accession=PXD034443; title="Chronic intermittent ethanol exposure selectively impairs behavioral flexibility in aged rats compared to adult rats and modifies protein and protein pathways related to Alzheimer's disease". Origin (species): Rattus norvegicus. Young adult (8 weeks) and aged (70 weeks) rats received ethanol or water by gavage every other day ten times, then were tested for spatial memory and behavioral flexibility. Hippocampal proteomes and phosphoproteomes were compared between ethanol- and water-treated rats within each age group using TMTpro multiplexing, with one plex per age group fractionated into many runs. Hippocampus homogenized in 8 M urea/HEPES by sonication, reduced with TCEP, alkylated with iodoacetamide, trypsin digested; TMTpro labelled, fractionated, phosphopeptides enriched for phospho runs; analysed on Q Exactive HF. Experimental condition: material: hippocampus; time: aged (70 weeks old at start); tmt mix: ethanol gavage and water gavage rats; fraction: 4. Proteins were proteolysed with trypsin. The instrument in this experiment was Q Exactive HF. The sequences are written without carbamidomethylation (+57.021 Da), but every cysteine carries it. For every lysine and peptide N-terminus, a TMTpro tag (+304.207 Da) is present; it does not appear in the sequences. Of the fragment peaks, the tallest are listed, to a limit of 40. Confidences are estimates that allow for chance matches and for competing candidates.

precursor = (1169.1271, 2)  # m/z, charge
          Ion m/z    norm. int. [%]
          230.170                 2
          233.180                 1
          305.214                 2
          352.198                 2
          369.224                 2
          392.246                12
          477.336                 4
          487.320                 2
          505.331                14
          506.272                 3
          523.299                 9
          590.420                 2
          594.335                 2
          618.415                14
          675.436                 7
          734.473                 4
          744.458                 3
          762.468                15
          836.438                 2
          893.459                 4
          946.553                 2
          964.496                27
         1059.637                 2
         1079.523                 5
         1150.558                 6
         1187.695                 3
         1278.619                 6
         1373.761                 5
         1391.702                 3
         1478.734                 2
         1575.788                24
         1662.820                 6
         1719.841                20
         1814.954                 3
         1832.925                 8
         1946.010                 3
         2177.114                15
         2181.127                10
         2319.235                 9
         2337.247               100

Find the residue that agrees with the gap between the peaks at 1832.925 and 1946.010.
gap=113.085; residue=leucine or isoleucine (L/I); residue mass=113.084

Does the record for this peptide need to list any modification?
None to report.

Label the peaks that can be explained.
305.214: cleaved tag | 352.198: y(3)-NH3 | 369.224: y(3) | 392.246: b(1) | 477.336: a(2) | 487.320: b(2)-H2O | 505.331: b(2) | 506.272: y(5)-NH3 | 523.299: y(5) | 590.420: a(3) | 594.335: y(6) | 618.415: b(3) | 675.436: b(4) | 734.473: a(5) | 744.458: b(5)-H2O | 762.468: b(5) | 836.438: y(10) | 893.459: y(11) | 946.553: b(7) | 964.496: y(12) | 1059.637: b(8) | 1079.523: y(13) | 1150.558: y(14) | 1187.695: b(9) | 1278.619: y(15) | 1373.761: b(11) | 1391.702: y(16) | 1478.734: y(17) | 1575.788: y(18) | 1662.820: y(19) | 1719.841: y(20) | 1814.954: b(18) | 1832.925: y(21) | 1946.010: y(22) | 2337.247: prec

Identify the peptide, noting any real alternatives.
SIIGSPSLQADAGGGGAAPGPPR
Chance of being right: 0.99

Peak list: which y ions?
y3, y5, y6, y10, y11, y12, y13, y14, y15, y16, y17, y18, y19, y20, y21 and y22.

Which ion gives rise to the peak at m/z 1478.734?
The ion y(17) gives the peak at m/z 1478.734; it corresponds to the last 17 residues (SLQADAGGGGAAPGPPR), charge 1+.